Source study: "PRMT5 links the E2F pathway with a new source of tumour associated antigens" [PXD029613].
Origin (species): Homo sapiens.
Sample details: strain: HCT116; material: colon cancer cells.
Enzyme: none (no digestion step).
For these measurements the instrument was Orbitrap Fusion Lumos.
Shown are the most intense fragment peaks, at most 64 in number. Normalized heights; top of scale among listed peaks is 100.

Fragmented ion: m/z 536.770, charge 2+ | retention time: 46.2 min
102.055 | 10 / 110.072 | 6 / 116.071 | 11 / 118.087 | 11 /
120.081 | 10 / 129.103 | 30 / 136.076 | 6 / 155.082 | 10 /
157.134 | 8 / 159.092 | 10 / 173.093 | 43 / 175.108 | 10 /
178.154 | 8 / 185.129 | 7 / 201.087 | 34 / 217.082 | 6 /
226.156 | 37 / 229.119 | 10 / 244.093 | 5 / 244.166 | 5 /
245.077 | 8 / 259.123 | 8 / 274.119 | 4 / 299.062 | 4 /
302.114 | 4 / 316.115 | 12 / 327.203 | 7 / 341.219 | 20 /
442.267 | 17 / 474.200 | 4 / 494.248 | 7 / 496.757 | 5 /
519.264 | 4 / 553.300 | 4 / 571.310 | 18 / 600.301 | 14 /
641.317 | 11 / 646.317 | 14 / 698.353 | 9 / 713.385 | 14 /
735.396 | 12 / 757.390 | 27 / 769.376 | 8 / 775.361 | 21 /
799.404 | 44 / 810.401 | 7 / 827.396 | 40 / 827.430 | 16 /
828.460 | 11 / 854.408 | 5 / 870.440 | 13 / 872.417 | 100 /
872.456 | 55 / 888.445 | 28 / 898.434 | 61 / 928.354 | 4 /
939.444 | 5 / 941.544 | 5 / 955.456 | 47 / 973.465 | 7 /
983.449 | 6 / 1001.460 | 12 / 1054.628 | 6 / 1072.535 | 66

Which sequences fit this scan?
AEHRFWAGV
Estimated probability: 99%

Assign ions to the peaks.
118.09,y1
175.11,y2
735.40,y6
872.46,y7
201.09,b2
494.25,b4
641.32,b5
827.40,b6
898.43,b7
955.46,b8
173.09,a2
799.40,a6
870.44,a7
1072.54,precursor
102.06,immonium E
110.07,immonium H
120.08,immonium F
159.09,immonium W
Probably mixed in: AEDWETPKP (2+, m/z 536.75): y1 116.07, y2 244.17, b3 316.12, y3 341.22, y4 442.27, y5 571.31, y6 757.39, y7 872.42, y8 1001.46